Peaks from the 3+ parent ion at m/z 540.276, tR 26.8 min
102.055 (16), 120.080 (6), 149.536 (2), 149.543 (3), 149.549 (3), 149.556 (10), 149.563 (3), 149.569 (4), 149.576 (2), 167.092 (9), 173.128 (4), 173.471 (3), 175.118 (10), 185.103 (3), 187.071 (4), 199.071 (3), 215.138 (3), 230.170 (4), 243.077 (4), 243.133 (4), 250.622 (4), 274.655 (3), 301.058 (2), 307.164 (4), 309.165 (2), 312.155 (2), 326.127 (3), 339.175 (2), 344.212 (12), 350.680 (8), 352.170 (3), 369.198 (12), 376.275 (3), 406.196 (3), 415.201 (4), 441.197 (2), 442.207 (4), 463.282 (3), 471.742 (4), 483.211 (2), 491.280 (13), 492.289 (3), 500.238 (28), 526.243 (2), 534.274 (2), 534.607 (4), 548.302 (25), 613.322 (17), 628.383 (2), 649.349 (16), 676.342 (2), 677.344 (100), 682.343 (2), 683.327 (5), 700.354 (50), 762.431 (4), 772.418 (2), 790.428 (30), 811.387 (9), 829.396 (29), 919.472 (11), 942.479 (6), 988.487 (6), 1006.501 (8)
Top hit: (+229.16)-NFGELESLMH(+57.02)R (prob. 0.90)
PTMs: a TMT 6/10/11-plex tag on the N-terminus and carbamidomethylation on H10 | Molecular formula: C67[13C]4H112N19[15N]O21S | Calculated monoisotopic mass: 1617.8136 Da | Explained intensity: 86% | Protein's organism: Chaetomium thermophilum | Observed mass: 1617.806 Da
Ions assigned: 677.344 b4; 700.354 y5; 790.428 b5; 829.396 y6; 500.238 y3; 548.302 b3; 613.322 y4; 102.055 Imm-E; 649.349 a4; 491.280 b2; 369.198 y2; 344.212 b1; 919.472 b6; 175.118 y1; 811.387 y6-H2O; 350.680 y5(2+); 1006.501 b7; 942.479 y7; 120.080 Imm-F; 988.487 b7-H2O; 683.327 y5-NH3; 250.622 y3(2+); 762.431 a5; 307.164 y4(2+); 471.742 y7(2+); 230.170 whole tag; 415.201 y6(2+); 243.133 internal EL; 187.071 internal GE; 534.607 p-H2O(3+)+i; 326.127 internal MH(+57.02); 406.196 y6-H2O(2+); 215.138 internal EL-CO; 352.170 y2-NH3; 185.103 y2(2+); 463.282 a2; 526.243 internal SLMH(+57.02); 772.418 b5-H2O; 682.343 y5-H2O; 483.211 y3-NH3; 534.274 p-H2O(3+)

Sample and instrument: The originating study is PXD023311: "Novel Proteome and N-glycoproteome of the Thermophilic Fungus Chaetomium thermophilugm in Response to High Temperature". The sample under study is from Thermochaetoides thermophila. Experimental condition: strain: CGMCC 3.17990; material: mycelium; medium: CCM medium; time: 3 days growth; temperature: 30, 50 and 55 °C mixed in one TMT set; fraction: 5. The peptides come from proteins digested with trypsin. Instrument and fragmentation method: Q Exactive Plus, HCD.